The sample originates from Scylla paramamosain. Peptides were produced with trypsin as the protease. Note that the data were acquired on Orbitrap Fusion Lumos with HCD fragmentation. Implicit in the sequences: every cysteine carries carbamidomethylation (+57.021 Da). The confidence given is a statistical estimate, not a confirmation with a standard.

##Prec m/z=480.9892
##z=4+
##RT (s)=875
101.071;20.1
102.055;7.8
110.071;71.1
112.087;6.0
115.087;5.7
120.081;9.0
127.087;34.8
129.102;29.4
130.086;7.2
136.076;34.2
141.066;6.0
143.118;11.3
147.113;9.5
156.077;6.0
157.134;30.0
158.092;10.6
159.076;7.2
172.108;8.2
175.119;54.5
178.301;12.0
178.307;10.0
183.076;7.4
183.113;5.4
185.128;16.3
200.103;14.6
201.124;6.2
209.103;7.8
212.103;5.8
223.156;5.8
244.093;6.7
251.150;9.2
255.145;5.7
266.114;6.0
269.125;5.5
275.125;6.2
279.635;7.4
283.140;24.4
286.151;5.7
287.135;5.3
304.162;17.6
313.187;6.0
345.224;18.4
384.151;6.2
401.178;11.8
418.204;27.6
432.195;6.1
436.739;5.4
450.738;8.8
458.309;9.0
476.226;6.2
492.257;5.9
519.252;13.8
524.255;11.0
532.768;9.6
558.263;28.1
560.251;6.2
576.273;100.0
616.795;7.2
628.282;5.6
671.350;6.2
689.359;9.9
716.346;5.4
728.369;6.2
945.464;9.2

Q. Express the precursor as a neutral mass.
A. 1919.928 Da, i.e. (m/z − 1.00728) × 4.

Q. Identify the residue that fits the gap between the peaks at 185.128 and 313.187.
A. The gap is 128.059, which matches glutamine (Q), residue mass 128.059.

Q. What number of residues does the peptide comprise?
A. Residues: 17.

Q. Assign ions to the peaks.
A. y1 +R = 175.12 | y2 +E = 304.16 | y3 +N = 418.20 | y4 +T = 519.25 | y5 +G = 576.27 | y6 +I = 689.36 | b2 +LA = 185.13 | b3 +Q = 313.19 | b8^2 = 450.74 | b9^2 +M(ox) = 524.26 | b11^2 +QG = 616.80 | y1-NH3 = 158.09 | y2-H2O = 286.15 | y2-NH3 = 287.14 | y3-NH3 = 401.18 | y5-H2O = 558.26 | y5-H2O^2 = 279.64 | y6-H2O = 671.35 | y7-H2O = 728.37 | a2 = 157.13 | internal GT-H2O = 141.07 | internal GT = 159.08 | internal AQ-CO = 172.11 | internal AQ = 200.10 | internal HA = 209.10 | internal LH-CO = 223.16 | internal NE = 244.09 | internal LH = 251.15 | internal HH = 275.13 | Imm-Q = 101.07 | Imm-E = 102.06 | Imm-H = 110.07 | Imm-R-NH3 = 112.09

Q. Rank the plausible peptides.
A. LAQELHHAM(ox)QGIGTNER [confident]

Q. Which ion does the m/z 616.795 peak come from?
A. Ion b11^2 is the peak at m/z 616.795: the first 11 residues (LAQELHHAMQG), charge 2+.